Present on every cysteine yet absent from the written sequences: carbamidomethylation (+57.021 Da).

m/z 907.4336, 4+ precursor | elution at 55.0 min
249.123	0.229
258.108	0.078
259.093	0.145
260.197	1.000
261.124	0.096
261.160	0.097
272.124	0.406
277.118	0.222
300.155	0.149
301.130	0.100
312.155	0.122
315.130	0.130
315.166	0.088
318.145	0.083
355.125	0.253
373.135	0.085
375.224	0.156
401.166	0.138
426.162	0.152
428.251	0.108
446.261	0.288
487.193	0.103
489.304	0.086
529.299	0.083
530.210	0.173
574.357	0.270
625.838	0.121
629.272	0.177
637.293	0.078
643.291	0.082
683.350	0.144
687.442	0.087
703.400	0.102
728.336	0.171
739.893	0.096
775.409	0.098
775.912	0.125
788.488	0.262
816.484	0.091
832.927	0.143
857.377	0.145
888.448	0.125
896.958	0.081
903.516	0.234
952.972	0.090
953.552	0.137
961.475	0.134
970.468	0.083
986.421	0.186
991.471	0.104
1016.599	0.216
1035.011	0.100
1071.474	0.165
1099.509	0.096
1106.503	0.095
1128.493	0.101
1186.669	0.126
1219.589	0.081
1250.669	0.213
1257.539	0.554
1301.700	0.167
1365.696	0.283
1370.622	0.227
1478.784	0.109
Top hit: N(+0.98)GVEEIQHYGELSTFEQDALDSM(+15.99)LDTLKADIK 98%
Organism: Aliivibrio salmonicida
Order taken from the database: N1-V3, Q7-Y9, S13-T14, S22-M23, I31-K32
Annotated peaks:
249.123 → int. TF
258.108 → int. EQ
259.093 → int. EE
260.197 → y(2)
272.124 → b(3)
277.118 → int. FE
300.155 → int. GEL
301.130 → int. HY
315.130 → int. QDA
315.166 → int. KAD
355.125 → int. EQD-H2O
373.135 → int. EQD
375.224 → y(3)
401.166 → b(4)
428.251 → y(4)-H2O
446.261 → y(4)
487.193 → int. HYGE
530.210 → b(5)
574.357 → y(5)
625.838 → y(11)^2
629.272 → b(11)^2
643.291 → b(6)
683.350 → y(12)^2
687.442 → y(6)
739.893 → y(13)^2
775.409 → y(14)^2
775.912 → y(14)^2 isotope
788.488 → y(7)
832.927 → y(15)^2
888.448 → y(16)-NH3^2
896.958 → y(16)^2
903.516 → y(8)
961.475 → y(17)^2
1016.599 → y(9)
1035.011 → y(18)^2
1071.474 → b(9)
1128.493 → b(10)
1186.669 → y(11)-CH4SO
1250.669 → y(11)
1257.539 → b(11)
1301.700 → y(12)-CH4SO
1365.696 → y(12)
1370.622 → b(12)
1478.784 → y(13)

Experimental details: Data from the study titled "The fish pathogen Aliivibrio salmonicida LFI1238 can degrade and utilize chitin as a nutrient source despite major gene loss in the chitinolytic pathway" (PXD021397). The sample under study is from Aliivibrio salmonicida LFI1238. Sample conditions: strain: LFI1238; medium: minimal medium with 1% beta-chitin as sole carbon source; time: mid-exponential phase. Digestion was done with trypsin. Instrument: Q Exactive; fragmentation: HCD.